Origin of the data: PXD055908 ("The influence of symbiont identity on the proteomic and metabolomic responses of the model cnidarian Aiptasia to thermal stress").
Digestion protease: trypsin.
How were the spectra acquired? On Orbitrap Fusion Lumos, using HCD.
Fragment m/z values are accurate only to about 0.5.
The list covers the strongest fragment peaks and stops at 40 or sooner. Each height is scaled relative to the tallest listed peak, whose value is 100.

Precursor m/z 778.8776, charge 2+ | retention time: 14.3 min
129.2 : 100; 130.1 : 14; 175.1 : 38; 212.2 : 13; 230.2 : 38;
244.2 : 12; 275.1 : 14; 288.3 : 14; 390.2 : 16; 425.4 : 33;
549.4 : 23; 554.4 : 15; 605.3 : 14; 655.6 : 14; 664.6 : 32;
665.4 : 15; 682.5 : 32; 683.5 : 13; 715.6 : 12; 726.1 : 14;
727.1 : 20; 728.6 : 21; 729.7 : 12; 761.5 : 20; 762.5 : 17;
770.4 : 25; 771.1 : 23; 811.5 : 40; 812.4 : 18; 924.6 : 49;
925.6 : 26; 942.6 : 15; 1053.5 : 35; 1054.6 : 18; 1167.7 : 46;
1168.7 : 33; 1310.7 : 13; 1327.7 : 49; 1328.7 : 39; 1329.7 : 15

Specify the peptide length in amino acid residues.
The peptide is 12 residues long.

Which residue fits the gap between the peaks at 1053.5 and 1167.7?
Gap 114.2: asparagine (N), residue mass 114.0.

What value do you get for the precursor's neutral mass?
1555.741 Da, the result of (m/z minus 1.00728) times 2.

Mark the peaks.
y1 at 175.1, y2 at 288.3, y3 at 425.4, y4 at 554.4, y5 at 682.5, y6 at 811.5, y7 at 924.6, y8 at 1053.5, y9 at 1167.7, y10 at 1327.7, y10^2 at 664.6, y11^2 at 728.6, b2 at 230.2, b3 at 390.2, y10-NH3 at 1310.7, y10-H2O^2 at 655.6, b2-H2O at 212.2, a5 at 605.3, y5 iso1 at 683.5, y6 iso1 at 812.4, y7 iso1 at 925.6, y8 iso1 at 1054.6, y9 iso1 at 1168.7, y10 iso1 at 1328.7

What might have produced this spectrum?
* TKC[+57.0215]NELEQEHIR [0.99]

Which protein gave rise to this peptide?
Uncharacterized protein (A0A913XQA7), residues 231 to 242.

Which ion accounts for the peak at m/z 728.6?
Peak m/z 728.6 -> y11^2: the last 11 residues (KCNELEQEHIR), charge 2+.